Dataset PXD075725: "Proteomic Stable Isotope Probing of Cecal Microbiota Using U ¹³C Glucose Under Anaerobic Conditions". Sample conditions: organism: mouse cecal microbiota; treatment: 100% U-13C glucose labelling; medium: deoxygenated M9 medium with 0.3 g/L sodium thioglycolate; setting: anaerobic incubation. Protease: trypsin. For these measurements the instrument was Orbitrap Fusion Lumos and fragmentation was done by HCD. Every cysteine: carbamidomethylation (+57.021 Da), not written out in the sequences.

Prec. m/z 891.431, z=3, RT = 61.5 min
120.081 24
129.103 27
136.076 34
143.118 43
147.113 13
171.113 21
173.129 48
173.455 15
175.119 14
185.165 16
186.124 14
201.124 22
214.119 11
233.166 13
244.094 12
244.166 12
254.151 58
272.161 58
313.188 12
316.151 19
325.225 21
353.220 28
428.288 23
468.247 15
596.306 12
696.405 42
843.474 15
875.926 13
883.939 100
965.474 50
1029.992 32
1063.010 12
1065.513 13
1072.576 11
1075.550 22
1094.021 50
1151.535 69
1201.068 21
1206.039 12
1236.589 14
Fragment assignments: 883.939 (y15^2) | 1151.535 (y20^2) | 272.161 (b3) | 254.151 (b3-18) | 965.474 (y16^2) | 1094.021 (y19^2) | 173.129 (internal-TV-28) | 143.118 (a2) | 696.405 (y7) | 136.076 (immonium Y) | 1029.992 (y17^2) | 353.220 (b4-18) | 129.103 (y1-18) | 120.081 (immonium F) | 428.288 (y4) | 201.124 (internal-TV) | 171.113 (b2) | 1201.068 (y21^2) | 316.151 (internal-TVD) | 843.474 (y8) | 468.247 (b5-18) | 147.113 (y1) | 1065.513 (y18^2) | 596.306 (b7-18) | 244.094 (internal-DGA) | 244.166 (a3)
Rank 1: GLTVDGAEYPCYNFNKFPGNPALK
Chance of being right: 99%
Chemical formula: C122H178N30O36S; Share of listed intensity explained: 81%; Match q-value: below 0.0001; Neutral mass: 2671.271 Da; Stretches of unproven order: G1-L2, P10-K16, P18-N20, P21-L23